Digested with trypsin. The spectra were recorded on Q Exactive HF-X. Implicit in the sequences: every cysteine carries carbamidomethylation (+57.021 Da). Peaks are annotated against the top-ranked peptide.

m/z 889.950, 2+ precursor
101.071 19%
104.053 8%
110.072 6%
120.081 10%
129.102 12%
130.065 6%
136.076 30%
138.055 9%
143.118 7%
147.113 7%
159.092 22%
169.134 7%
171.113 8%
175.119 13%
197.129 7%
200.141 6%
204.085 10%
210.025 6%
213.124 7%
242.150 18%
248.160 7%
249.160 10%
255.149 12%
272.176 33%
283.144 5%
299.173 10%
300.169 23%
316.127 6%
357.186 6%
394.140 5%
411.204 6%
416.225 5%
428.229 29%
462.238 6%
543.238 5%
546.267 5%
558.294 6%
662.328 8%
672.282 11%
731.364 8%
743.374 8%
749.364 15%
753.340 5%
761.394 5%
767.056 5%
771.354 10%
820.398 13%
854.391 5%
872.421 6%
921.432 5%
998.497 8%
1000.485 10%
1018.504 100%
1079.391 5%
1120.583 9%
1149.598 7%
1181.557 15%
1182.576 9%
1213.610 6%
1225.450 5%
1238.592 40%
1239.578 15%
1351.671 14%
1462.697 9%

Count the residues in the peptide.
It has 16 residues.

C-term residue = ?
K, lysine.

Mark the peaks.
147.11 [y1 +K] | 248.16 [y2 +T] | 662.33 [y6] | 749.36 [y7 +S] | 820.40 [y8 +A] | 1018.50 [y10 +PT] | 1181.56 [y11 +Y] | 1238.59 [y12 +G] | 1351.67 [y13 +L] | 300.17 [b2 +WL] | 428.23 [b3 +Q] | 761.39 [b6 +LGY] | 129.10 [y1-18] | 731.36 [y7-18] | 1000.49 [y10-18] | 1462.70 [y14-17] | 411.20 [b3-17] | 272.18 [a2] | 143.12 [int. LG-28] | 171.11 [int. LG] | 242.15 [int. LQ] | 299.17 [int. QLG] | 543.24 [int. PTASGE] | 101.07 [imm(Q)] | 136.08 [imm(Y)] | 159.09 [imm(W)]

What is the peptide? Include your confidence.
WLQLGYPTASGEEVTK - 99%

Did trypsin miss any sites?
Zero missed sites.

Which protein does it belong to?
Rhodanese domain-containing protein (DPMN_010179, A0A9D4N1L9, Dreissena polymorpha), residues 127 to 142.

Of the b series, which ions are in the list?
b2, b3 and b6.

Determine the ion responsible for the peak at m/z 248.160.
What appears at m/z 248.160 is y2, namely the last 2 residues (TK), charge 1+.